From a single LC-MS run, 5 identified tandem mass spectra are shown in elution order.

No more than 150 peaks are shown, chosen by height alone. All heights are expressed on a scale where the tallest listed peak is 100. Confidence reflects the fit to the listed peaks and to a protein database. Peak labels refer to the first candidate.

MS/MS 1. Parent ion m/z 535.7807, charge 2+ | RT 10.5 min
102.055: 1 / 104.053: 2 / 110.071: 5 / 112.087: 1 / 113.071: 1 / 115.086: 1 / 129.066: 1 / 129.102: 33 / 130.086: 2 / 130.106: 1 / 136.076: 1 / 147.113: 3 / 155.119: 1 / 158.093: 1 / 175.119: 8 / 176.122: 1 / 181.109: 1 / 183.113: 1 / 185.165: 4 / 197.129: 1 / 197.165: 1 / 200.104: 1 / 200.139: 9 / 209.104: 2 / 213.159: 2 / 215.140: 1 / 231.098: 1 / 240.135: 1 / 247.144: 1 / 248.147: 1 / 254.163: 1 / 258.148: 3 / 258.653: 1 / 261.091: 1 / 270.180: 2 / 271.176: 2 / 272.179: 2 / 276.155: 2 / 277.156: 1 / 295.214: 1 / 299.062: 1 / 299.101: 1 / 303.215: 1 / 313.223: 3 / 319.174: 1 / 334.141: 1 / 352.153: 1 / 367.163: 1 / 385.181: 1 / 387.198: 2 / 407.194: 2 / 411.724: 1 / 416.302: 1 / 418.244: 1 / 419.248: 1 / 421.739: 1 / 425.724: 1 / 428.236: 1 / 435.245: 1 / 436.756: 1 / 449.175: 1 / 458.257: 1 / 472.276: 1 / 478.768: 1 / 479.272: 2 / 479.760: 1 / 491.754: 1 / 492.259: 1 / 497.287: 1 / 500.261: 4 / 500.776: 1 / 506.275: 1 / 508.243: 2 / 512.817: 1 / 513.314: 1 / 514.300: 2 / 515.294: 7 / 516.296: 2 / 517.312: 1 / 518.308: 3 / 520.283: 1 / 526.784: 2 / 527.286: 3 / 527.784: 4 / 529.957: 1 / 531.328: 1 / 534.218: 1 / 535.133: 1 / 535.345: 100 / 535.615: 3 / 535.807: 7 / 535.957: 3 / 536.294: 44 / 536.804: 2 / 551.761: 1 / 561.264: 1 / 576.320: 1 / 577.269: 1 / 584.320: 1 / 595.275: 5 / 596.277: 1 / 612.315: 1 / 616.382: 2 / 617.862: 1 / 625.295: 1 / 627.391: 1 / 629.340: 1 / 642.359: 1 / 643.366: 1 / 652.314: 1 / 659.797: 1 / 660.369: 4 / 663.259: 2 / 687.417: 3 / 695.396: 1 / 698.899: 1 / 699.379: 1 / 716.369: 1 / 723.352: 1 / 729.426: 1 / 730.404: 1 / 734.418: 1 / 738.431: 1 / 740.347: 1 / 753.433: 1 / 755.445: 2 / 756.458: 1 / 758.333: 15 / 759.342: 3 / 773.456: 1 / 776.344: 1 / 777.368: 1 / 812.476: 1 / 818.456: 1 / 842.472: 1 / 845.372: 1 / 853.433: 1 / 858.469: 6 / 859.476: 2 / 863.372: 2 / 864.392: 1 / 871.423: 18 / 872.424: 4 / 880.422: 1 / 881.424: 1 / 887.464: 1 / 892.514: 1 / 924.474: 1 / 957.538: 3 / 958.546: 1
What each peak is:
147.11: y1
276.16: y2
407.19: y3
508.24: y4
595.28: y5
758.33: y6
871.42: y7
500.26: y8 2+
200.14: b2
313.22: b3
129.10: y1-H2O
130.09: y1-NH3
258.15: y2-H2O
577.27: y5-H2O
491.75: y8-NH3 2+
183.11: b2-NH3
295.21: b3-H2O
102.06: Imm-E
104.05: Imm-M
136.08: Imm-Y
130.11: y1-H2O isotope
277.16: y2 isotope
492.26: y8-NH3 2+ isotope
596.28: y5 isotope
759.34: y6 isotope
872.42: y7 isotope
Peptide matches:
#1 AKIYSTMEK (99%)
Cleavages seen: 8 of 8
Source protein: SAM-dependent methyltransferase (Amuc_2151, B2UPT1)
Precursor neutral mass: 1069.547 Da
Residues the ladder does not order: none
Probable co-eluting peptide: MMRDELSKEESSSNPDRK/4 at m/z 535.50, with y2 303.22, y4 515.29, b4 534.22, y5 629.34, b5 663.26, y6 716.37, b6 776.34, b7 863.37

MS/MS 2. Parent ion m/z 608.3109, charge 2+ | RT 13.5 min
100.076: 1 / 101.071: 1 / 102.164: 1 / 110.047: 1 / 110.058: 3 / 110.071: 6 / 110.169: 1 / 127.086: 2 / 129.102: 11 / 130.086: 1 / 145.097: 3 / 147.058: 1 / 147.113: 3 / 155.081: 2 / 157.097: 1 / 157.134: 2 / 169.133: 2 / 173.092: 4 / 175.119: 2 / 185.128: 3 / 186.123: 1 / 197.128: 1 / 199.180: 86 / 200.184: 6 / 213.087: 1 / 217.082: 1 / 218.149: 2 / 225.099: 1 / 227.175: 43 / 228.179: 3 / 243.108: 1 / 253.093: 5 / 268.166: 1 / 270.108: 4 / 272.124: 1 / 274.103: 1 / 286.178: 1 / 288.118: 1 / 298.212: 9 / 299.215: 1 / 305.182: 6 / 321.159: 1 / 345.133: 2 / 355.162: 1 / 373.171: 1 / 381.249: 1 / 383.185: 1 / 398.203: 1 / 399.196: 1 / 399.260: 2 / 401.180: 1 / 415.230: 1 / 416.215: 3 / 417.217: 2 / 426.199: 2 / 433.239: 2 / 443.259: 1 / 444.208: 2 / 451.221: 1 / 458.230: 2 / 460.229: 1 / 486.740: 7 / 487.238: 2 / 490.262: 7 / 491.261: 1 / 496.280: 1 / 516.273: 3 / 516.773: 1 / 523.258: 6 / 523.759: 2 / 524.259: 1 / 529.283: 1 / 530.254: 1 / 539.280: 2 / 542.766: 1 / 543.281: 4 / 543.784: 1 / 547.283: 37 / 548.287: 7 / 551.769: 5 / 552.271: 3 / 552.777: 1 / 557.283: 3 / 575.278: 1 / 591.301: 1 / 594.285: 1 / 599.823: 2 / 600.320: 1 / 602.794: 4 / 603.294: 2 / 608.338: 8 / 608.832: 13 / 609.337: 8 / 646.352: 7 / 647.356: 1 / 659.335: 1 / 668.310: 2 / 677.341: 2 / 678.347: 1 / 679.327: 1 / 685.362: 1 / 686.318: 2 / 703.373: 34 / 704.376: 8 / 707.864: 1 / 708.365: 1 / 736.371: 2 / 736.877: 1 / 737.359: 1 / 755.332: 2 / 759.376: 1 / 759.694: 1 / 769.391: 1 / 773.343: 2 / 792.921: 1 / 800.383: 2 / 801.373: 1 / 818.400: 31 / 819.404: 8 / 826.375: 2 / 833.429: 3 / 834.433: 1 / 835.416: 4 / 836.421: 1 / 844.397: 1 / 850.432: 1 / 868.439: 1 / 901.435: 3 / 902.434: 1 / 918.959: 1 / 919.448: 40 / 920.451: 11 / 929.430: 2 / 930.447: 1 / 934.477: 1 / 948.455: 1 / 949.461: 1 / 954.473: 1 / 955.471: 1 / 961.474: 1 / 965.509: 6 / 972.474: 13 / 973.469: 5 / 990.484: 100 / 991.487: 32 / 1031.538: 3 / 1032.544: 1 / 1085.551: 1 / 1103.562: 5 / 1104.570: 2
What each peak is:
175.12: y1
677.34: y5
833.43: y7
948.46: y8
523.26: y9 2+
551.77: y10 2+
268.17: b3
539.28: b6
659.34: y5-H2O
759.38: y6-NH3
930.45: y8-H2O
542.77: y10-H2O 2+
523.76: y9 2+ isotope
524.26: y9 2+ 2nd isotope
552.27: y10 2+ isotope
552.78: y10 2+ 2nd isotope
678.35: y5 isotope
834.43: y7 isotope
949.46: y8 isotope
Peptide matches:
#1 LGPDGVEKNMR (90%)
Cleavages seen: 6 of 10
Source protein: Sel1 domain protein repeat-containing protein (Amuc_1404, B2UKV4)
Precursor neutral mass: 1214.607 Da
Residues the ladder does not order: G5-V6, E7-M10

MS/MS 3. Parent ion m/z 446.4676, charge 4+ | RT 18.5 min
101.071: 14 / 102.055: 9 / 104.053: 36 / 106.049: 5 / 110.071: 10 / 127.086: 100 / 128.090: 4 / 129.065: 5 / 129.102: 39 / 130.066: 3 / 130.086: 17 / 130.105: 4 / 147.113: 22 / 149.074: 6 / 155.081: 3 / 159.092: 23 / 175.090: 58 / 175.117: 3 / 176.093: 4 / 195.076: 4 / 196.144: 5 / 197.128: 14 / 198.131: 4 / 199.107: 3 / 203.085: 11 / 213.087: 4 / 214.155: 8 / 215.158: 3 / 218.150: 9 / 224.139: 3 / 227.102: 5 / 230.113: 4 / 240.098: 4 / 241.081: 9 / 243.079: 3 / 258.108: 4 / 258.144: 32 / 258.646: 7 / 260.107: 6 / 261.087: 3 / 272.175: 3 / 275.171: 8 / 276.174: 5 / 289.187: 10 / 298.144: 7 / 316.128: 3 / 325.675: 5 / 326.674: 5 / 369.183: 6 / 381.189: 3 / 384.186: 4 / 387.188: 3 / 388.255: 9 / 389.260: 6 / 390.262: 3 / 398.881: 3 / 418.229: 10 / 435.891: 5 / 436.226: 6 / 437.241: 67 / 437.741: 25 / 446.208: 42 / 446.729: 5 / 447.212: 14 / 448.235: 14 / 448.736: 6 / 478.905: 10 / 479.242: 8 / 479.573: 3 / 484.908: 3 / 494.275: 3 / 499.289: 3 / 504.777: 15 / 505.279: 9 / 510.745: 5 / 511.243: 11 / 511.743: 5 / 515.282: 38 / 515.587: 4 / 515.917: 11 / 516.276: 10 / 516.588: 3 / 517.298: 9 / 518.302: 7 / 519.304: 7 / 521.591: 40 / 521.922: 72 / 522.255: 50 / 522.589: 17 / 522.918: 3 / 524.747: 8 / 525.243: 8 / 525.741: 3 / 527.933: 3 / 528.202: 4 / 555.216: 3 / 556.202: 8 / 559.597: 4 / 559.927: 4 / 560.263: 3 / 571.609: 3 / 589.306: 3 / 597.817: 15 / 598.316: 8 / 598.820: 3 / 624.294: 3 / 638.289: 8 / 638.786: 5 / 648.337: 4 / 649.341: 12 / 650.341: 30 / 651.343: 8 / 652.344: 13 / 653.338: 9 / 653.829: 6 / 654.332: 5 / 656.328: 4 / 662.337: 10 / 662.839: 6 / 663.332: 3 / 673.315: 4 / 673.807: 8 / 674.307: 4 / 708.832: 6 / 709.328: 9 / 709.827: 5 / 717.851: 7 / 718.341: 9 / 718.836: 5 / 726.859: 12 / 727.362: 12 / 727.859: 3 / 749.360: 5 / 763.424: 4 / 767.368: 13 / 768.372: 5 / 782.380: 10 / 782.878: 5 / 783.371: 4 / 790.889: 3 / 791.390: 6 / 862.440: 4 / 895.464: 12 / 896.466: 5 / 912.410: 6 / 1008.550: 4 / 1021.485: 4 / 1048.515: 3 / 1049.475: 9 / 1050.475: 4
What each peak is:
147.11: y1
218.15: y2
289.19: y3
418.23: y4
515.28: y5
258.14: y5 2+
652.34: y6
326.67: y6 2+
767.37: y7
384.19: y7 2+
895.46: y8
448.24: y8 2+
1008.55: y9
504.78: y9 2+
597.82: y10 2+
398.88: y10 3+
662.34: y11 2+
726.86: y12 2+
484.91: y12 3+
790.89: y13 2+
203.09: b2
129.10: y1-H2O
130.09: y1-NH3
749.36: y7-H2O
589.31: y10-NH3 2+
653.34: y11-H2O 2+
653.83: y11-NH3 2+
717.85: y12-H2O 2+
718.34: y12-NH3 2+
782.38: y13-NH3 2+
175.09: a2
381.19: KDH internal
494.28: LKDH internal
101.07: Imm-Q
102.06: Imm-E
104.05: Imm-M
110.07: Imm-H
159.09: Imm-W
130.11: y1-H2O isotope
176.09: a2 isotope
258.65: y5 2+ isotope
448.74: y8 2+ isotope
505.28: y9 2+ isotope
598.32: y10 2+ isotope
598.82: y10 2+ 2nd isotope
654.33: y11-NH3 2+ isotope
662.84: y11 2+ isotope
727.36: y12 2+ isotope
727.86: y12 2+ 2nd isotope
768.37: y7 isotope
782.88: y13-NH3 2+ isotope
791.39: y13 2+ isotope
896.47: y8 isotope
Peptide matches:
#1 AMQEEWLKDHPEAAK (99%)
Cleavages seen: 13 of 14
Precursor neutral mass: 1781.841 Da
Residues the ladder does not order: A1-M2

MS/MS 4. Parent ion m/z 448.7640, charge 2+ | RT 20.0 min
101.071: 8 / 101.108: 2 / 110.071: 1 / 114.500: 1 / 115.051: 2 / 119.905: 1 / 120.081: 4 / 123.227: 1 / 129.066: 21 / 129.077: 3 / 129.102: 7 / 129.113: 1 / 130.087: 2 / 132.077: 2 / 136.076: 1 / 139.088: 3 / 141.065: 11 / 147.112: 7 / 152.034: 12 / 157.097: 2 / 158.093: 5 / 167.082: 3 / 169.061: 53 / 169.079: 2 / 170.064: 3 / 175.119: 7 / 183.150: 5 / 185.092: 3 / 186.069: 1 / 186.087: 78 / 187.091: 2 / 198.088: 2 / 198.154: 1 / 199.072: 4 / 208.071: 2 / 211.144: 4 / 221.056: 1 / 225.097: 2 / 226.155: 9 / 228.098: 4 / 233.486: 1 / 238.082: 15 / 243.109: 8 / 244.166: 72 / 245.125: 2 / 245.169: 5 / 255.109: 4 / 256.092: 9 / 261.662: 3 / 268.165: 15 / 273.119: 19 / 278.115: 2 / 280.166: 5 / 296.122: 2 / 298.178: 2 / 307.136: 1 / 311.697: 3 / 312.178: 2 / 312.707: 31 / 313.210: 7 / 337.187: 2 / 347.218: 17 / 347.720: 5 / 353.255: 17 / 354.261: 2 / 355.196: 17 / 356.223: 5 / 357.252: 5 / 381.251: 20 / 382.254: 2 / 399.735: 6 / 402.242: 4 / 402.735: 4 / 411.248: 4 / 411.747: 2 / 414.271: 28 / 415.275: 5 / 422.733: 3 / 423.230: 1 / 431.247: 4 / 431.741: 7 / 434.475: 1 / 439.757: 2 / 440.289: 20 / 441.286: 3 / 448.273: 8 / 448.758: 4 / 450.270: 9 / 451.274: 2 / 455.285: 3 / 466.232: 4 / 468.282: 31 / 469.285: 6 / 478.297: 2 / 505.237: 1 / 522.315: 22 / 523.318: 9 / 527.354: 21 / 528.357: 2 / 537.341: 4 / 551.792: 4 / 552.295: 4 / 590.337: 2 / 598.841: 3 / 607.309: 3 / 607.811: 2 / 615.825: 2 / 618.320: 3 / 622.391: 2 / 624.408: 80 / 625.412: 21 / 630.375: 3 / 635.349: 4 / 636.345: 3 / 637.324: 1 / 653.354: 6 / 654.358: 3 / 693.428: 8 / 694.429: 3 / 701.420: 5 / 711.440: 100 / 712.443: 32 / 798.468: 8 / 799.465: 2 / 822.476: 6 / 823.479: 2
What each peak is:
147.11: y1
244.17: y2
357.25: y3
414.27: y4
527.35: y5
624.41: y6
312.71: y6 2+
711.44: y7
356.22: y7 2+
186.09: b2
273.12: b3
129.10: y1-H2O
130.09: y1-NH3
226.16: y2-H2O
693.43: y7-H2O
347.22: y7-H2O 2+
822.48: y8-NH3
411.25: y8-H2O 2+
169.06: b2-NH3
255.11: b3-H2O
256.09: b3-NH3
466.23: b5-NH3
635.35: b7-H2O
158.09: a2
245.13: a3
439.76: parent-H2O 2+
157.10: SP-CO internal
167.08: SP-H2O internal
183.15: PL-CO internal
185.09: SP internal
211.14: PL internal
268.17: PLG internal
280.17: SPL-H2O internal
298.18: SPL internal
355.20: SPLG internal
381.25: PLGL internal
101.07: Imm-Q
101.11: Imm-K
170.06: b2-NH3 isotope
187.09: b2 isotope
245.17: y2 isotope
313.21: y6 2+ isotope
347.72: y7-H2O 2+ isotope
382.25: PLGL internal isotope
411.75: y8-H2O 2+ isotope
415.28: y4 isotope
528.36: y5 isotope
625.41: y6 isotope
694.43: y7-H2O isotope
712.44: y7 isotope
823.48: y8-NH3 isotope
Peptide matches:
#1 GQSPLGLPK (99%)
Cleavages seen: 7 of 8
Source protein: Small basic protein (Amuc_0243, B2UMD7)
Precursor neutral mass: 895.513 Da
Residues the ladder does not order: G1-Q2

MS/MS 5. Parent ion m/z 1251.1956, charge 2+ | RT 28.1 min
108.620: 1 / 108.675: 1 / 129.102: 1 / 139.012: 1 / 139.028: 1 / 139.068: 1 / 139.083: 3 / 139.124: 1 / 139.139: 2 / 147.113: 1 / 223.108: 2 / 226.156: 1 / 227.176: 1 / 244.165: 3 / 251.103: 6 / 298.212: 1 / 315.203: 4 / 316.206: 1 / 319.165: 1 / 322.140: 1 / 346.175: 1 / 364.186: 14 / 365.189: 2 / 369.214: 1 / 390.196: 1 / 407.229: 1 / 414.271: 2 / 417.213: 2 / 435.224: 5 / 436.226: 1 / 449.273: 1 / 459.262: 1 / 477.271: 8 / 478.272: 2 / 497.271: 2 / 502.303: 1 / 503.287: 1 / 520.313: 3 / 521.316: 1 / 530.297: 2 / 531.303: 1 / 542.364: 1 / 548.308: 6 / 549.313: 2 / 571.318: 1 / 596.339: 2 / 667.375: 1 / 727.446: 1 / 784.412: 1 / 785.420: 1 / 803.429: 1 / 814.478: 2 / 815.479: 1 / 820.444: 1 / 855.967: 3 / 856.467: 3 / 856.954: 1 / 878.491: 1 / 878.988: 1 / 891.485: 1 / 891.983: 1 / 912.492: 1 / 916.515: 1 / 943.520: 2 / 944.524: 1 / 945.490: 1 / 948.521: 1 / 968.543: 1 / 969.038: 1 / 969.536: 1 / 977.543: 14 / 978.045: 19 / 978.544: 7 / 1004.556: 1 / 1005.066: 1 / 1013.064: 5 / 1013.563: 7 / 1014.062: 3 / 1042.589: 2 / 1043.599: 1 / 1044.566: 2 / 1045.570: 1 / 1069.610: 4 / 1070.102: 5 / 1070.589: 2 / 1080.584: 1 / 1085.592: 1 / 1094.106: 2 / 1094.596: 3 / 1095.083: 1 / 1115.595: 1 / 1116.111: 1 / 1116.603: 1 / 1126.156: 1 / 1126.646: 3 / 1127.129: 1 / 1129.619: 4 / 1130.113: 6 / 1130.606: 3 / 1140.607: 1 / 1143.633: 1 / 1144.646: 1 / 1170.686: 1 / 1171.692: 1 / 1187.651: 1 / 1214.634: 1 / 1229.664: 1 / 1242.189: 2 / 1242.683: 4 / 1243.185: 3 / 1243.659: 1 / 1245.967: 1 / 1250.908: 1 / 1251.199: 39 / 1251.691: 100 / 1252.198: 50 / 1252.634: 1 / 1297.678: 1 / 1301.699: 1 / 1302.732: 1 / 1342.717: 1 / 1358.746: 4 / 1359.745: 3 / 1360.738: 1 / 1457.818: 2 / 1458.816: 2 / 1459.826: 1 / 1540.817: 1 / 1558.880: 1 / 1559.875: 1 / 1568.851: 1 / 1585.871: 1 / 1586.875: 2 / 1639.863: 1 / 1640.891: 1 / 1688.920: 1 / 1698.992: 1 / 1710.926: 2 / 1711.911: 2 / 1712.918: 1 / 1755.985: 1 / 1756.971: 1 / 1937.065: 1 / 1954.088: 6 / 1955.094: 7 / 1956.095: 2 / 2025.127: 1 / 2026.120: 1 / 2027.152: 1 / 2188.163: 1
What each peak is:
147.11: y1
244.17: y2
315.20: y3
414.27: y4
542.36: y5
727.45: y7
814.48: y8
943.52: y9
1042.59: y10
1170.69: y11
1358.75: y13
1457.82: y14
1585.87: y15
1755.99: y17
878.49: y17 2+
1954.09: y19
977.54: y19 2+
2025.13: y20
1013.06: y20 2+
1069.61: y21 2+
1126.16: y22 2+
251.10: b2
364.19: b3
477.27: b4
548.31: b5
803.43: b8
916.52: b9
1044.57: b10
1143.63: b11
1558.88: b15
1094.11: b21 2+
1129.62: b22 2+
129.10: y1-H2O
226.16: y2-H2O
1568.85: y15-NH3
1937.07: y19-NH3
968.54: y19-H2O 2+
969.04: y19-NH3 2+
1004.56: y20-NH3 2+
346.18: b3-H2O
459.26: b4-H2O
530.30: b5-H2O
785.42: b8-H2O
1085.59: b21-NH3 2+
223.11: a2
449.27: a4
520.31: a5
1242.19: parent-H2O 2+
1242.68: parent-NH3 2+
1251.20: parent 2+
227.18: IL internal
298.21: ILA internal
369.21: PTGL internal
497.27: PTGLQ internal
596.34: PTGLQV internal
316.21: y3 isotope
365.19: b3 isotope
478.27: b4 isotope
521.32: a5 isotope
531.30: b5-H2O isotope
549.31: b5 isotope
815.48: y8 isotope
878.99: y17 2+ isotope
944.52: y9 isotope
969.54: y19-NH3 2+ isotope
978.05: y19 2+ isotope
978.54: y19 2+ 2nd isotope
1005.07: y20-NH3 2+ isotope
1013.56: y20 2+ isotope
1014.06: y20 2+ 2nd isotope
1043.60: y10 isotope
1045.57: b10 isotope
1070.10: y21 2+ isotope
1130.11: b22 2+ isotope
1130.61: b22 2+ 2nd isotope
1144.65: b11 isotope
1171.69: y11 isotope
1243.19: parent-NH3 2+ isotope
1251.69: parent 2+ isotope
1252.20: parent 2+ 2nd isotope
1359.75: y13 isotope
1360.74: y13 2nd isotope
1458.82: y14 isotope
1459.83: y14 2nd isotope
1559.88: b15 isotope
1586.88: y15 isotope
1955.09: y19 isotope
1956.10: y19 2nd isotope
2026.12: y20 isotope
Peptide matches:
#1 SYILAPTGLQVGMKVESGQKVAPK (99%)
Cleavages seen: 19 of 23
Source protein: Large ribosomal subunit protein uL2 (rplB, B2UMT7)
Precursor neutral mass: 2500.377 Da
Residues the ladder does not order: S1-Y2, P6-T7, G12-M13, G18-Q19

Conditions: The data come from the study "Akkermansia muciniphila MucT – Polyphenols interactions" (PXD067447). The material is from Akkermansia muciniphila ATCC BAA-835. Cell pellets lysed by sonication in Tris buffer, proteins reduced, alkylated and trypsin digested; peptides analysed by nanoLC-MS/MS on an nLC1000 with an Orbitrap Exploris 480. Recorded for this sample: strain: MucT (ATCC BAA-835); material: cells; medium: basal medium; treatment: vehicle control; time: 21 h. For digestion, trypsin was used. Recorded with HCD fragmentation (instrument: Orbitrap Exploris 480).